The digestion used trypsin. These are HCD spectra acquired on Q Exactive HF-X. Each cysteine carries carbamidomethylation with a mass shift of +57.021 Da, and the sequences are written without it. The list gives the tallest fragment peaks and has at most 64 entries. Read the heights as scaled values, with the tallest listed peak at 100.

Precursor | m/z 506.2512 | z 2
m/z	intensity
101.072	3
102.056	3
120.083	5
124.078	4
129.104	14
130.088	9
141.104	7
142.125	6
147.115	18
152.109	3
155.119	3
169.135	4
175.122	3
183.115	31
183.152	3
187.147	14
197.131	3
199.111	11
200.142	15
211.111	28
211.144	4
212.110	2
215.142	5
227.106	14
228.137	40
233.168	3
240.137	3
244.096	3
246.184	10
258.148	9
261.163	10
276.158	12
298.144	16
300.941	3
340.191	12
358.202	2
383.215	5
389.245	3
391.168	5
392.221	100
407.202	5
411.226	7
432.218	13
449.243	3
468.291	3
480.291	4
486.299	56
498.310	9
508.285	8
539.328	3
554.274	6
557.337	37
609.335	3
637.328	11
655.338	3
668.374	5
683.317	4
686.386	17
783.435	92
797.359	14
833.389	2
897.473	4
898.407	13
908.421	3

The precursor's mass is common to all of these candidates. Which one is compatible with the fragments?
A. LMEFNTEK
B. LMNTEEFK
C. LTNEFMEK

C (LTNEFMEK).

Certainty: 0.99
Peaks accounted for:
147.115	y1
797.359	y6
187.147	a2
129.104	y1-H2O
898.407	y7
276.158	y2
130.088	y1-NH3
258.148	y2-H2O
554.274	y4
215.142	b2
407.202	y3
120.083	immonium F
683.317	y5
102.056	immonium E
197.131	b2-H2O